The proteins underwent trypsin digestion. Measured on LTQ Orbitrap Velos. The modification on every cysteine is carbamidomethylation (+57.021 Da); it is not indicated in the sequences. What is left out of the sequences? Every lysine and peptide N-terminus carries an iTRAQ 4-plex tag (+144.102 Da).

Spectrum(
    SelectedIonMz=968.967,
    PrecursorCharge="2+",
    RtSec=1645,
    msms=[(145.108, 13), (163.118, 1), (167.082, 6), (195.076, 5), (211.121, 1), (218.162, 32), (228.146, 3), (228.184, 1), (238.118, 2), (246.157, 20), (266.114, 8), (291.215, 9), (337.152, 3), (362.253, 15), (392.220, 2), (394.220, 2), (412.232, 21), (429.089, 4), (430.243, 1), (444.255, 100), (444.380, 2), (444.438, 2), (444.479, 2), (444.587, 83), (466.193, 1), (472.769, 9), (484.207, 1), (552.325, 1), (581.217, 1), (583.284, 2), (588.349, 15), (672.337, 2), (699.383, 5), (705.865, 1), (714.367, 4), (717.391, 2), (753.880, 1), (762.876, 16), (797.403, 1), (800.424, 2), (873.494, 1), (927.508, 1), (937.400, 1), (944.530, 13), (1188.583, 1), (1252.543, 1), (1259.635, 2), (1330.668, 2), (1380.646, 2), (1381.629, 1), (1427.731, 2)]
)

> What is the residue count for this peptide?
A total of 15 residues.

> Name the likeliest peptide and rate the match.
TPS(ph)PAAEDAREPEAK, near certain

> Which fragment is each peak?
291.215 (y1), 362.253 (y2), 588.349 (y4), 717.391 (y5), 873.494 (y6), 944.530 (y7), 472.769 (y7^2), 1259.635 (y10), 1330.668 (y11), 1427.731 (y12), 714.367 (y12^2), 246.157 (b1), 699.383 (y5-H2O), 927.508 (y7-NH3), 797.403 (y14-H3PO4^2), 412.232 (b3-H3PO4), 218.162 (a1), 484.207 (internal-PAAED), 145.108 (whole tag)